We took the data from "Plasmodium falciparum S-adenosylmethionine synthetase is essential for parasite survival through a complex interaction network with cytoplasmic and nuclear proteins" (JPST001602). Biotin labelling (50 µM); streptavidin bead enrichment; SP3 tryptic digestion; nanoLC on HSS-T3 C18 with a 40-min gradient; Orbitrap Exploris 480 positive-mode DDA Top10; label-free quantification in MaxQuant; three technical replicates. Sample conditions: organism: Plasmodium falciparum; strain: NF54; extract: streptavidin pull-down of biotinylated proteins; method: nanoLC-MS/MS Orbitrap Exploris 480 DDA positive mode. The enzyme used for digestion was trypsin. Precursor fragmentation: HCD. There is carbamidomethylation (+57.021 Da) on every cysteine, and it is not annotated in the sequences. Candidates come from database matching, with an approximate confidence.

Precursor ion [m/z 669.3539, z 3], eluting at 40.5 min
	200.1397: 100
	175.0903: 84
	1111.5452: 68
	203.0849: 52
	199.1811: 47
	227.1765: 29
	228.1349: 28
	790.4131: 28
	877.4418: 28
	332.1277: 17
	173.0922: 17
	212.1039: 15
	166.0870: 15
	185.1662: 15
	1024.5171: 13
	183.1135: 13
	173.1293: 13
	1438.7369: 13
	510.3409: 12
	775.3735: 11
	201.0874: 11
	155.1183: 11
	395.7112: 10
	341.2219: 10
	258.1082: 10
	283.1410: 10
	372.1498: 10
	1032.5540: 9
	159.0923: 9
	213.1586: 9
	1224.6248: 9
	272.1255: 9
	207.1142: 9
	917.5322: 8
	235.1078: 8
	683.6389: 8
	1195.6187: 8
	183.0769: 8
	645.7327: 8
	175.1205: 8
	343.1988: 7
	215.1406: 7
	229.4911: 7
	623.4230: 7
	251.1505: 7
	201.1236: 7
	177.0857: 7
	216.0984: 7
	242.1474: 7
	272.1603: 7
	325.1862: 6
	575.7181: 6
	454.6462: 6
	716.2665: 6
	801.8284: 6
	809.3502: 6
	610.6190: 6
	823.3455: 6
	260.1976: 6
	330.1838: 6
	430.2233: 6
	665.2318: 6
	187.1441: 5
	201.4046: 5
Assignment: NILVQNEYDYMLHLIK (high)
Modified residues: none
Molecular formula: C92H144N22O26S
Calculated mass: 2005.0343 Da
Precursor mass error: +2.8 ppm
Intensity explained: 23%
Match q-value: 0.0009
Peak labels:
187.14  y3²⁺
200.14  a2
228.13  b2
260.20  y2
341.22  b3
372.15  internal-QNE
510.34  y4
623.42  y5
775.37  y12-NH3²⁺
917.53  y7
1032.55  y8
1195.62  y9